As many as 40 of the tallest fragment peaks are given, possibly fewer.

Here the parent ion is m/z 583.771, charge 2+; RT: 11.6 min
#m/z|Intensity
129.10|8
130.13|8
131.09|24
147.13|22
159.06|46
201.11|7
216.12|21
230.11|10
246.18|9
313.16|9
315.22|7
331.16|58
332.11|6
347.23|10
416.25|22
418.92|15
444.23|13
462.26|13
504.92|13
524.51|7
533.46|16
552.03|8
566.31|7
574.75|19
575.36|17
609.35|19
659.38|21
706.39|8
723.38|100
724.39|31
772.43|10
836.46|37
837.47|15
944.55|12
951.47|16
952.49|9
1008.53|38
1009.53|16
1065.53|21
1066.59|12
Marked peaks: 129.10 is y1-H2O, 130.13 is y1-NH3, 131.09 is a2, 147.13 is y1, 159.06 is b2, 216.12 is b3, 246.18 is y2, 313.16 is b4-H2O, 331.16 is b4, 347.23 is y3, 416.25 is a5, 418.92 is y7^2, 444.23 is b5, 462.26 is y4, 504.92 is y9^2, 524.51 is y10-H2O^2, 533.46 is y10^2, 574.75 is prec-H2O^2, 609.35 is y5, 706.39 is y6-NH3, 723.38 is y6, 724.39 is y6 M+1, 836.46 is y7, 837.47 is y7 M+1, 951.47 is y8, 952.49 is y8 M+1, 1008.53 is y9, 1009.53 is y9 M+1, 1065.53 is y10, 1066.59 is y10 M+1
Proposed sequence: TGGDINM(ox)DTVK
Conf.: 99%
Next best: nothing close
Formula: C46H79N13O20S | Calculated monoisotopic mass: 1165.5285 Da | Bond coverage: 10 of 10 | Neutral mass: 1165.527 Da

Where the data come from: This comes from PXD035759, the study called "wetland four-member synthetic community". The sample: organism: Ruminiclostridium cellulolyticum + Desulfovibrio vulgaris + Methanospirillum hungatei + Methanosaeta concilii; strain: H10 + Hildenborough + JF-1 + GP6; material: cells (quad-culture cell pellet); medium: modified VM medium with 10 g/L cellulose. The proteins were cleaved with trypsin. Spectra were acquired by HCD fragmentation; the instrument was LTQ Orbitrap Elite. Fragment tolerance: 0.5 m/z.